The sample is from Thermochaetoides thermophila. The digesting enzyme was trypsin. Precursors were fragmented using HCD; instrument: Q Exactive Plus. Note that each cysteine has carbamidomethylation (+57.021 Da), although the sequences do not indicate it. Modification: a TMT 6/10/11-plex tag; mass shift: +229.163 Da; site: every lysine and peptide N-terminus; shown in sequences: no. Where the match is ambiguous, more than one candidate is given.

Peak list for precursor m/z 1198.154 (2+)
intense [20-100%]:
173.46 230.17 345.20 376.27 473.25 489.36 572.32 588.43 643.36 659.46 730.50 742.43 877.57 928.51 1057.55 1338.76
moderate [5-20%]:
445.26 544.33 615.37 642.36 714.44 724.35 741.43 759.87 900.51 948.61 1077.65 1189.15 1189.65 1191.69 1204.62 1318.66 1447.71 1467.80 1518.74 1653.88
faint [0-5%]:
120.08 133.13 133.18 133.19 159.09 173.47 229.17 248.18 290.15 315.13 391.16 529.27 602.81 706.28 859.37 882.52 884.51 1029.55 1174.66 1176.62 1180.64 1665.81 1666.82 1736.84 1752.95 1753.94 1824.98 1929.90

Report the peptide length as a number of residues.
Residues: 17.

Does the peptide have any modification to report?
No modifications to list.

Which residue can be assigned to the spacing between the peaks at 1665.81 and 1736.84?
The two peaks differ by 71.03; this matches alanine (A), residue mass 71.04.

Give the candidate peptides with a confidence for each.
DQVAVWEFNEAFAAVIK 0.99

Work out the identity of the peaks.
120.08 → imm(F)
159.09 → imm(W)
230.17 → cleaved tag
290.15 → AFA internal
315.13 → NEA internal
345.20 → b1
376.27 → y1
391.16 → EFN internal
445.26 → a2
473.25 → b2
489.36 → y2
544.33 → a3
572.32 → b3
588.43 → y3
615.37 → a4
643.36 → b4
659.46 → y4
714.44 → a5
730.50 → y5
742.43 → b5
877.57 → y6
900.51 → a6
928.51 → b6
948.61 → y7
1029.55 → a7
1057.55 → b7
1077.65 → y8
1174.66 → y9-NH3
1176.62 → a8
1189.15 → parent-H2O++
1189.65 → parent-NH3++
1191.69 → y9
1204.62 → b8
1318.66 → b9
1338.76 → y10
1447.71 → b10
1467.80 → y11
1518.74 → b11
1653.88 → y12
1665.81 → b12
1666.82 → b12 isotope
1736.84 → b13
1752.95 → y13
1753.94 → y13 isotope

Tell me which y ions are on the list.
y1, y2, y3, y4, y5, y6, y7, y8, y9, y10, y11, y12 and y13.

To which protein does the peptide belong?
acetyl-CoA C-acetyltransferase (CTHT_0034340, G0S665, Chaetomium thermophilum), residues 343 to 359.